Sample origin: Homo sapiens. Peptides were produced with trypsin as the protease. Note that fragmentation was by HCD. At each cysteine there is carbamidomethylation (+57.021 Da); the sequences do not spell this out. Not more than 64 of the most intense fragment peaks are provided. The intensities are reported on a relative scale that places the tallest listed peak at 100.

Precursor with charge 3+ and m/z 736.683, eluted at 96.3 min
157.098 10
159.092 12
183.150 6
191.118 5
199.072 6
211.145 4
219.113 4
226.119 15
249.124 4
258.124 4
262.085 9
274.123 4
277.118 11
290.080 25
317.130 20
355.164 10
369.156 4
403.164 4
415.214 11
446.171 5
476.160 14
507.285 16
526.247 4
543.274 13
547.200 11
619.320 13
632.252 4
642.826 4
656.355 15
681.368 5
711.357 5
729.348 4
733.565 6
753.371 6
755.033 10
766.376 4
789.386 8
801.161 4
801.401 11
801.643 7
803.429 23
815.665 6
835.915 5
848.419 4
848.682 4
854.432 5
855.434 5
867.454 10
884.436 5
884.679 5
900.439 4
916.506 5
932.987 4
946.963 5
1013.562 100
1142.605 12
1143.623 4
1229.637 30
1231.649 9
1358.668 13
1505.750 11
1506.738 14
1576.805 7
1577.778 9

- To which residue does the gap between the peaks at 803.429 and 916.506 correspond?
  Observed 113.077, residue mass 113.084, matched to leucine or isoleucine (L/I).

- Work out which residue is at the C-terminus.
  It is lysine (K).

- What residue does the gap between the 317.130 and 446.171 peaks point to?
  The step is 129.041; glutamate (E) has residue mass 129.043 and matches it.

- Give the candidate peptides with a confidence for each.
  {"[+43.0058]-ICEWAFESEPLFLQHMK": "99%"}

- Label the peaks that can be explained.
  * 157.098 = b1
* 159.092 = immonium W
* 183.150 = internal PL-CO
* 191.118 = internal AF-CO
* 211.145 = internal PL
* 219.113 = internal AF
* 249.124 = internal FE-CO
* 258.124 = internal WA
* 262.085 = internal CE-CO
* 277.118 = internal FE
* 290.080 = internal CE
* 317.130 = b2
* 415.214 = y3
* 446.171 = b3
* 476.160 = internal CEW
* 507.285 = y8²⁺
* 526.247 = y4-NH3
* 543.274 = y4
* 547.200 = internal CEWA
* 632.252 = b4
* 656.355 = y5
* 753.371 = y12²⁺
* 803.429 = y6
* 916.506 = y7
* 1013.562 = y8
* 1142.605 = y9
* 1229.637 = y10
* 1358.668 = y11
* 1505.750 = y12

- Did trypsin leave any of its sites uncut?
  Missed cleavages: none.

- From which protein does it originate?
  Pogo transposable element with ZNF domain (POGZ, Q7Z3K3), residues 564 to 580.

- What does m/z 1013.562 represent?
  m/z 1013.562 is y8: the last 8 residues (PLFLQHMK), charge 1+.

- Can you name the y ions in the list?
  y3, y4, y5, y6, y7, y8, y9, y10, y11 and y12.